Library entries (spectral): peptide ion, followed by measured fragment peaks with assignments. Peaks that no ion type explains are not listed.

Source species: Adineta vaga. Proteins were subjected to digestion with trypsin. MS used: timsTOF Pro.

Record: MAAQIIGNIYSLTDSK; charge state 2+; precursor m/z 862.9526
m/z:234.146 intensity:36 ann:y2,
m/z:274.119 intensity:64 ann:b3,
m/z:313.187 intensity:210 ann:int. AQI,
m/z:349.173 intensity:65 ann:y3,
m/z:384.222 intensity:73 ann:int. AAQI,
m/z:398.243 intensity:30 ann:int. IIGN,
m/z:402.183 intensity:402 ann:b4,
m/z:450.220 intensity:156 ann:y4,
m/z:487.270 intensity:299 ann:a5,
m/z:498.239 intensity:99 ann:b5-NH3,
m/z:515.265 intensity:669 ann:b5,
m/z:540.276 intensity:41 ann:y10-H2O^2+,
m/z:563.302 intensity:102 ann:y5,
m/z:600.352 intensity:121 ann:a6,
m/z:628.349 intensity:331 ann:b6,
m/z:650.336 intensity:255 ann:y6,
m/z:685.370 intensity:93 ann:b7,
m/z:782.391 intensity:81 ann:b8-NH3,
m/z:795.399 intensity:40 ann:y7-H2O,
m/z:813.399 intensity:382 ann:y7,
m/z:912.501 intensity:149 ann:b9,
m/z:926.489 intensity:214 ann:y8,
m/z:1040.533 intensity:123 ann:y9,
m/z:1097.547 intensity:999 ann:y10,
m/z:1210.632 intensity:800 ann:y11,
m/z:1323.719 intensity:229 ann:y12,
m/z:1433.772 intensity:143 ann:y13-H2O,
m/z:1451.771 intensity:39 ann:y13,
m/z:1724.890 intensity:638 ann:precursor
Confidence: 0.99

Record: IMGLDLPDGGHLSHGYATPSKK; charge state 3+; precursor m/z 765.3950
m/z:286.141 intensity:34 ann:int. GLD,
m/z:302.151 intensity:78 ann:b3,
m/z:417.178 intensity:21 ann:int. MGLD,
m/z:459.291 intensity:77 ann:y4,
m/z:512.260 intensity:29 ann:b5-H2O,
m/z:530.262 intensity:108 ann:b5,
m/z:615.351 intensity:65 ann:a6,
m/z:643.347 intensity:27 ann:b6,
m/z:663.353 intensity:25 ann:y12^2+,
m/z:720.380 intensity:61 ann:y14^2+,
m/z:727.696 intensity:56 ann:y21^3+,
m/z:931.962 intensity:29 ann:y18-NH3^2+,
m/z:988.519 intensity:36 ann:y9,
m/z:997.007 intensity:22 ann:y19^2+,
m/z:1075.554 intensity:44 ann:y10,
m/z:1170.638 intensity:23 ann:y11-H2O,
m/z:1651.820 intensity:758 ann:y16,
m/z:1764.905 intensity:145 ann:y17,
m/z:1879.931 intensity:425 ann:y18,
m/z:2050.039 intensity:679 ann:y20,
m/z:2181.064 intensity:286 ann:y21,
m/z:2294.167 intensity:999 ann:precursor
Confidence: 0.99

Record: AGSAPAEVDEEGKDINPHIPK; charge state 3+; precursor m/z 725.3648
m/z:198.086 intensity:12 ann:b3-H2O,
m/z:269.125 intensity:22 ann:b4-H2O,
m/z:415.184 intensity:14 ann:int. AEVD,
m/z:512.237 intensity:21 ann:int. PAEVD,
m/z:591.363 intensity:43 ann:y5,
m/z:641.277 intensity:13 ann:int. PAEVDE,
m/z:705.407 intensity:23 ann:y6,
m/z:818.490 intensity:30 ann:y7,
m/z:1023.502 intensity:19 ann:y19^2+,
m/z:1590.814 intensity:80 ann:y14,
m/z:1719.853 intensity:70 ann:y15,
m/z:1790.896 intensity:140 ann:y16,
m/z:1869.938 intensity:19 ann:y17-H2O,
m/z:1887.950 intensity:999 ann:y17,
m/z:1930.923 intensity:31 ann:b19,
m/z:1958.983 intensity:121 ann:y18,
m/z:2103.045 intensity:56 ann:y20
Confidence: 0.99

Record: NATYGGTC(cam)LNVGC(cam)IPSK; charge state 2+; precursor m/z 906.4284
m/z:216.099 intensity:28 ann:int. GGT,
m/z:234.146 intensity:28 ann:y2,
m/z:269.125 intensity:167 ann:b3-H2O,
m/z:270.110 intensity:33 ann:b3-NH3,
m/z:287.136 intensity:106 ann:b3,
m/z:322.140 intensity:32 ann:int. TYG,
m/z:331.198 intensity:796 ann:y3,
m/z:432.190 intensity:253 ann:b4-H2O,
m/z:444.283 intensity:169 ann:y4,
m/z:450.202 intensity:57 ann:b4,
m/z:479.225 intensity:26 ann:a5,
m/z:489.212 intensity:65 ann:b5-H2O,
m/z:490.194 intensity:43 ann:b5-NH3,
m/z:507.221 intensity:100 ann:b5,
m/z:546.235 intensity:40 ann:b6-H2O,
m/z:547.216 intensity:33 ann:b6-NH3,
m/z:564.241 intensity:68 ann:b6,
m/z:604.314 intensity:104 ann:y5,
m/z:637.296 intensity:28 ann:a7,
m/z:647.275 intensity:100 ann:b7-H2O,
m/z:661.334 intensity:693 ann:y6,
m/z:665.292 intensity:95 ann:b7,
m/z:760.403 intensity:230 ann:y7,
m/z:807.305 intensity:71 ann:b8-H2O,
m/z:825.319 intensity:69 ann:b8,
m/z:874.445 intensity:357 ann:y8,
m/z:938.403 intensity:82 ann:b9,
m/z:987.530 intensity:169 ann:y9,
m/z:1034.431 intensity:64 ann:b10-H2O,
m/z:1052.446 intensity:88 ann:b10,
m/z:1147.559 intensity:254 ann:y10,
m/z:1151.514 intensity:172 ann:b11,
m/z:1248.606 intensity:128 ann:y11,
m/z:1305.630 intensity:213 ann:y12,
m/z:1344.642 intensity:51 ann:y13-H2O,
m/z:1362.649 intensity:527 ann:y13,
m/z:1368.572 intensity:37 ann:b13,
m/z:1481.651 intensity:101 ann:b14,
m/z:1507.701 intensity:68 ann:y14-H2O,
m/z:1525.715 intensity:527 ann:y14,
m/z:1608.750 intensity:148 ann:y15-H2O,
m/z:1626.762 intensity:481 ann:y15,
m/z:1679.788 intensity:31 ann:y16-H2O,
m/z:1697.800 intensity:71 ann:y16,
m/z:1811.843 intensity:999 ann:precursor
Confidence: 0.99